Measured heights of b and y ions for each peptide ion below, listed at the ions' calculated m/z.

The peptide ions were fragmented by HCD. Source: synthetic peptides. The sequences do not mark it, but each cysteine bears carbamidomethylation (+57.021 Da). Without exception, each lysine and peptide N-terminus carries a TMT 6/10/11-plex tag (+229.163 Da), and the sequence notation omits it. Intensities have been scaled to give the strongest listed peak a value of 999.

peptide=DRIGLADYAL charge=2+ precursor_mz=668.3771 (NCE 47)
132.10 250 y1
203.14 110 y2
345.20 160 b1
392.75 90 b5^2+
428.27 120 b6^2+
485.78 999 b7^2+
501.30 70 b2
567.31 20 b8^2+
671.40 40 b4
784.49 30 b5
855.52 40 b6
970.55 160 b7
991.56 10 y9

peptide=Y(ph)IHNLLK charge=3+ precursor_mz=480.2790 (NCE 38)
362.18 819 b3^2+
376.28 999 y1
419.20 949 b4^2+
473.20 260 b1
475.74 160 b5^2+
483.82 30 y6^2+
489.36 959 y2
586.28 290 b2
602.44 340 y3
716.49 210 y4
723.34 150 b3
837.39 50 b4

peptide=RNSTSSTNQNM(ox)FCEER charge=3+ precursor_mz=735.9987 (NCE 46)
175.12 999 y1
193.64 70 b1^2+
250.66 100 b2^2+
294.18 70 b3^2+
304.16 779 y2
344.70 70 b4^2+
386.27 140 b1
388.22 130 b5^2+
431.73 180 b6^2+
433.20 200 y3
482.26 90 b7^2+
500.31 50 b2
539.28 320 b8^2+
587.35 30 b3
593.23 430 y4
603.31 220 b9^2+
688.39 40 b4
775.43 70 b5
862.46 60 b6
963.51 60 b7
1077.55 180 b8

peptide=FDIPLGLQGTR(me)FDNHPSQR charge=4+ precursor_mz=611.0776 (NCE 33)
175.12 60 y1
244.13 150 y4^2+
303.18 30 y2
312.66 40 y5^2+
369.69 170 y6^2+
390.21 50 y3
487.26 579 y4
492.27 390 b2
523.93 40 y13^3+
542.94 110 y14^3+
605.35 999 b3
612.99 190 y16^3+
652.35 40 b15^3+
664.83 400 y11^2+
728.86 430 y12^2+
738.36 70 y6
785.40 140 y13^2+
813.91 779 y14^2+
815.49 70 b5
852.47 250 b13^2+
870.45 699 y15^2+
872.51 310 b6
909.49 310 b14^2+
918.98 100 y16^2+
978.02 70 b15^2+
985.59 40 b7

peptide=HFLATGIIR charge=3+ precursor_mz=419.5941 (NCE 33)
175.12 160 y1
184.12 70 b1^2+
257.65 220 b2^2+
280.18 30 y5^2+
288.20 100 y2
314.19 110 b3^2+
349.71 50 b4^2+
367.23 999 b1
401.29 70 y3
428.75 20 b6^2+
458.31 380 y4
514.30 779 b2
559.36 460 y5
627.38 130 b3
630.39 609 y6
698.42 50 b4
743.48 60 y7